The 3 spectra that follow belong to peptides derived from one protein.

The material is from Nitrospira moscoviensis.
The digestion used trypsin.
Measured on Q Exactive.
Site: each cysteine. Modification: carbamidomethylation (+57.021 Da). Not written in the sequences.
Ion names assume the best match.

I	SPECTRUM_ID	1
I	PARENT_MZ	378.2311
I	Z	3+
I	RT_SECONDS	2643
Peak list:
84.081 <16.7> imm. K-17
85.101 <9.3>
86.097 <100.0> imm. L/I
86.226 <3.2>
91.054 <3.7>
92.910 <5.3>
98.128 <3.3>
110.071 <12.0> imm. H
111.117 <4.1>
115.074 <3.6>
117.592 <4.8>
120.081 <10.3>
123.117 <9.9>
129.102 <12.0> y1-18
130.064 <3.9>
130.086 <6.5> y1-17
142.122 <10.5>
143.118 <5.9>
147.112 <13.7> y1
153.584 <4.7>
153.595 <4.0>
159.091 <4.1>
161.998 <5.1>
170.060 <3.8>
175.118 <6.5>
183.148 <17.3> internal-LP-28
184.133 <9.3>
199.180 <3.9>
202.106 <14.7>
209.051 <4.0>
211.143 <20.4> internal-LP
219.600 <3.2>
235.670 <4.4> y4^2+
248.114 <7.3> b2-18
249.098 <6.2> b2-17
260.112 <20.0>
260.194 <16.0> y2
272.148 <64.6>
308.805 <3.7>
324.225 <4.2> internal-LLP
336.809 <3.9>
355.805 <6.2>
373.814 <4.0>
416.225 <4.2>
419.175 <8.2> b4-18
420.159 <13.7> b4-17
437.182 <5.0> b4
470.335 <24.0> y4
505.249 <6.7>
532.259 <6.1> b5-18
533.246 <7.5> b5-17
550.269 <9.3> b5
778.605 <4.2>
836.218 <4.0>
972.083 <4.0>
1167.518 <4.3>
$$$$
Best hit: QHGNLLPLLK
Match confidence: 0.99

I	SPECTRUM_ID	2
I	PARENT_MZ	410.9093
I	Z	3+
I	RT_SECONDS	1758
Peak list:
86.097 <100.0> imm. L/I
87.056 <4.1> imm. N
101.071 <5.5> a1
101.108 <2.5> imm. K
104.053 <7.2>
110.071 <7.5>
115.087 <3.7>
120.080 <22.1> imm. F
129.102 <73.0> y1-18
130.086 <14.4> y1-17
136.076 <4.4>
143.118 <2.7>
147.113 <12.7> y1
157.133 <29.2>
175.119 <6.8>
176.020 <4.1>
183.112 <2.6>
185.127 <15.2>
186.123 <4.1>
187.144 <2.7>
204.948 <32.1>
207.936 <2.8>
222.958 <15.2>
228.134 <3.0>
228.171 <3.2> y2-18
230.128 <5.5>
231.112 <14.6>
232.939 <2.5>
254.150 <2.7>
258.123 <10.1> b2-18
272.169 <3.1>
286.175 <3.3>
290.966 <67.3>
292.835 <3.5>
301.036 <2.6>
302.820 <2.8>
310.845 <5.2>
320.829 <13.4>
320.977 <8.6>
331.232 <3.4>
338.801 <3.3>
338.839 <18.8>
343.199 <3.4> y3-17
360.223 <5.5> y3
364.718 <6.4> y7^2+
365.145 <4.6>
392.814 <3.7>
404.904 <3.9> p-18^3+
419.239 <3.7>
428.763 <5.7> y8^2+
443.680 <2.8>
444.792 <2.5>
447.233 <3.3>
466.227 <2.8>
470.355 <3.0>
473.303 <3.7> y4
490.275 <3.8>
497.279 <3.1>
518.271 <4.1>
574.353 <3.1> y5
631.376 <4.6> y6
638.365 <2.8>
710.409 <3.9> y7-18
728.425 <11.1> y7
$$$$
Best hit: QFVKPGTINVK
Match confidence: 0.99

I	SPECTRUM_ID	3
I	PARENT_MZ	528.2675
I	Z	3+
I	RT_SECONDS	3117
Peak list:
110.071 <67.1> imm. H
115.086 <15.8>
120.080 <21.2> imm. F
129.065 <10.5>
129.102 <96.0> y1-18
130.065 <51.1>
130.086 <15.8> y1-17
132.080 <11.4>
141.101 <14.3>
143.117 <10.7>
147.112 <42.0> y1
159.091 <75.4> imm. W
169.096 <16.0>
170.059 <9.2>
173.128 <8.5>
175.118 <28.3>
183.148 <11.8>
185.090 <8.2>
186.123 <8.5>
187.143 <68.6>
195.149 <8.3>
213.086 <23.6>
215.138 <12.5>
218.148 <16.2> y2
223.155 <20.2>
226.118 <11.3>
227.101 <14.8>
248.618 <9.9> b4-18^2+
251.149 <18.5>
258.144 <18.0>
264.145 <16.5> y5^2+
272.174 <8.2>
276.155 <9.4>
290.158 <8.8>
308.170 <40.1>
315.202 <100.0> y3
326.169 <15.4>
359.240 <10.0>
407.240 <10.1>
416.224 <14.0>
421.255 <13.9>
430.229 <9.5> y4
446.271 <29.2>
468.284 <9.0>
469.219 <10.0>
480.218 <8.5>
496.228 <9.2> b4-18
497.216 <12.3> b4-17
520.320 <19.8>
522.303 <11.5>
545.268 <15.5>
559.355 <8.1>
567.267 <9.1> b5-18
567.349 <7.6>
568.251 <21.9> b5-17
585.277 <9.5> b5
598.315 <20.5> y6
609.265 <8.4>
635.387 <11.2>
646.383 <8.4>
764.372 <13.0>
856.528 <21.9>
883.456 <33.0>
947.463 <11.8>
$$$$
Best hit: QFTHALTWAPDPAK
Match confidence: 0.99

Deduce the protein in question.
Putative (Glutamate-ammonia-ligase) adenylyltransferase, subunit A (Modular protein) (NITMOv2_1289, A0A0K2GAU2).

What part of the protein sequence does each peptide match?
QFTHALTWAPDPAK (286-299), QHGNLLPLLK (354-363), QFVKPGTINVK (611-621).

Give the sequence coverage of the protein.
The peptides include 35 of the 751 residues of the protein (5%).